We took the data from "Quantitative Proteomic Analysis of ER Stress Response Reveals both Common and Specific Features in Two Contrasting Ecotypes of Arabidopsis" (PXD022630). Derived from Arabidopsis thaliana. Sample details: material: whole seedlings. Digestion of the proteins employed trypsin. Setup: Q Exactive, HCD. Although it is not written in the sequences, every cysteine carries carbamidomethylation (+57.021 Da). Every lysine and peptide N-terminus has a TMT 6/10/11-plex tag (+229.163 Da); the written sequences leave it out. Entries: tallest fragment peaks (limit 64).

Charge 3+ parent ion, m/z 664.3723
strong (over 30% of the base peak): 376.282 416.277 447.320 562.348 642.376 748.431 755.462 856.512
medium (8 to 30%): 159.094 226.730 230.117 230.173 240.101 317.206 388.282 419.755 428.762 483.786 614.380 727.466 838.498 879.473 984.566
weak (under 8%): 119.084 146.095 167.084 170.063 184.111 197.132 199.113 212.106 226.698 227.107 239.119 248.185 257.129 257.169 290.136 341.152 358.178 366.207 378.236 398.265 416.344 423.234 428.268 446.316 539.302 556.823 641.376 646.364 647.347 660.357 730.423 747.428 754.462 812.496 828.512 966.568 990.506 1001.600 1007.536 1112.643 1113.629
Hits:
1. SVPELTQQMWDAK (confidence 99%)
Modifications: only the fixed ones
Molecular formula: C83[13C]8H145N19[15N]2O26S
Mass error: +17.6 ppm
Matched intensity: 78%
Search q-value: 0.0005
Specificity: one end was not made by the enzyme
Peak labels:
imm W 159.094
int(VP) 197.132
int(PE-CO) 199.113
int(TQ-H2O) 212.106
int(PE) 227.107
int(TQ) 230.117
intact tag 230.173
int(QQ) 257.129
b1 317.206
int(TQQ) 358.178
y4-NH3^2 366.207
y1 376.282
a2 388.282
b2-H2O 398.265
b2 416.277
y2 447.320
y3 562.348
a4 614.380
b4 642.376
a5 727.466
y4-H2O 730.423
y4 748.431
b5 755.462
a6 828.512
b6-H2O 838.498
b6 856.512
y5 879.473
b7-H2O 966.568
b7 984.566
y6-NH3 990.506
y6 1007.536